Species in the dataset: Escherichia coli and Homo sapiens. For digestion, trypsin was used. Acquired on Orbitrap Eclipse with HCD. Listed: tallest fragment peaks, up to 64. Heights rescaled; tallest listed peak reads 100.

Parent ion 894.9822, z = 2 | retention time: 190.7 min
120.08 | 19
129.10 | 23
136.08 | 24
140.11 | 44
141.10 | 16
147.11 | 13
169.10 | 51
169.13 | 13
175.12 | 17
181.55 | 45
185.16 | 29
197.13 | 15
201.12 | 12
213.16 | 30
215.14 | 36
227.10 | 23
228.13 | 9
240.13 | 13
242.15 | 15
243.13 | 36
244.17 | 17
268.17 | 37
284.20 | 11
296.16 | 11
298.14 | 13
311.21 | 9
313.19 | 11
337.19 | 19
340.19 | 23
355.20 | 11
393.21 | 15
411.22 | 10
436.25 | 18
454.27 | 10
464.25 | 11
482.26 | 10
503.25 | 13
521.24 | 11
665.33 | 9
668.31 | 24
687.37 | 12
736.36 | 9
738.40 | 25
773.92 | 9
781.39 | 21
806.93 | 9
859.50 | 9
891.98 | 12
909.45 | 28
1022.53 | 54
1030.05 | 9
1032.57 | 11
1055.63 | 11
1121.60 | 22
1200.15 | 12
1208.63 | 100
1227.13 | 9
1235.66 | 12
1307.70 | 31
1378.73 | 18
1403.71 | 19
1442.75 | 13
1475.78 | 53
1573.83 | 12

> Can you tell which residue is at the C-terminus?
Lysine (K)

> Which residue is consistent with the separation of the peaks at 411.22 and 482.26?
The match is alanine (A): gap 71.04, residue mass 71.04.

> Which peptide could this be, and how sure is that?
ELAPAVSVLQLFCSSPK
ID confidence: near certain, 99%
Runners-up: none found

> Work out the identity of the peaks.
{"120.08": "imm F", "129.10": "y1-H2O", "141.10": "internal AP-CO", "147.11": "y1", "169.10": "internal AP", "185.16": "internal VL-CO", "213.16": "internal VL", "215.14": "a2", "240.13": "internal APA", "242.15": "internal LQ", "243.13": "b2", "244.17": "y2", "268.17": "internal PAV", "296.16": "b3-H2O", "313.19": "y3-H2O", "355.20": "internal PAVS", "393.21": "b4-H2O", "411.22": "b4", "454.27": "a5", "464.25": "b5-H2O", "482.26": "b5", "521.24": "y5", "668.31": "y6", "738.40": "y14^2", "773.92": "y15^2", "781.39": "y7", "909.45": "y8", "1022.53": "y9", "1121.60": "y10", "1208.63": "y11", "1307.70": "y12", "1378.73": "y13", "1475.78": "y14"}

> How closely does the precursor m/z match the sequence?
That is an error of +0.4 ppm, since the calculated m/z is 894.9819.